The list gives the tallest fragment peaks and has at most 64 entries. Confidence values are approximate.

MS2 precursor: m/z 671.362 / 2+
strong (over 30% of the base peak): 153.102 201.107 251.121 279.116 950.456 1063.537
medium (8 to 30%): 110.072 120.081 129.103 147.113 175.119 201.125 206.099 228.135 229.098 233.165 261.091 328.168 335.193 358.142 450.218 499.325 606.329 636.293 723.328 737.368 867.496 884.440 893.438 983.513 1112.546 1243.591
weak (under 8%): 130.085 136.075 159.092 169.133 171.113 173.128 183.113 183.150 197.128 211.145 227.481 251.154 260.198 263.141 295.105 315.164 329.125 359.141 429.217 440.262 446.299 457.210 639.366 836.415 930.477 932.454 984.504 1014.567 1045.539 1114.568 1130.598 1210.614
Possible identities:
  MPVFPGVDPAALK, probability 0.99
PTMs: none | Calculated monoisotopic mass: 1340.7162 Da | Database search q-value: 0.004 | Organism: Bos taurus | Precursor neutral mass: 1340.709 Da
Labelled peaks:
mz,ion
120.081,Imm-F
129.103,y1-H2O
130.085,y1-NH3
147.113,y1
201.107,a2
229.098,b2
260.198,y2
328.168,b3
499.325,y5
867.496,y9
1014.567,y10

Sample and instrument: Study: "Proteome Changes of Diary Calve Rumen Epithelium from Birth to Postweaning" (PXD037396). Organism of origin: Bos taurus. Conditions of this sample: strain: Holstein; material: rumen epithelium. Digestion was done with trypsin. Spectra from Q Exactive HF, fragmentation method HCD.